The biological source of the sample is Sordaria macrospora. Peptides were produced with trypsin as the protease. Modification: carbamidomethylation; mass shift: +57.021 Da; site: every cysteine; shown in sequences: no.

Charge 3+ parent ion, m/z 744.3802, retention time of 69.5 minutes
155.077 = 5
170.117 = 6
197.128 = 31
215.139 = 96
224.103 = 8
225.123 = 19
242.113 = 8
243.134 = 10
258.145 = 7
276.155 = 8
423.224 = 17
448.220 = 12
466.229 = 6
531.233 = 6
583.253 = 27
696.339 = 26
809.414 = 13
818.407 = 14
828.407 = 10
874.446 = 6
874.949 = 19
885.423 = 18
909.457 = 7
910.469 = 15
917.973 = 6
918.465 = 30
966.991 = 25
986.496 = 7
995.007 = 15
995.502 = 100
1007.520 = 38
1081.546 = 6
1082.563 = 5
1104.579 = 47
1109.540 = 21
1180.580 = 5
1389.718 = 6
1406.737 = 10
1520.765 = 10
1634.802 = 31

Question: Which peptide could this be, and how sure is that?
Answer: EIGPSLNMREPPTILCFEK
Confidence in the match: secure, 99%
Runners-up: n/a

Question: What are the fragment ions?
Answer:
215.139,a2
224.103,int. GPS-18
225.123,b2-18
242.113,int. GPS
243.134,b2
258.145,y2-18
276.155,y2
423.224,y3
466.229,b5-18
531.233,int. NMRE
583.253,y4
696.339,y5
809.414,y6
874.446,y14^2
909.457,y15-17^2
910.469,y7
986.496,y17-17^2
995.007,y17^2
1007.520,y8
1104.579,y9
1109.540,b10-18
1389.718,y11
1520.765,y12
1634.802,y13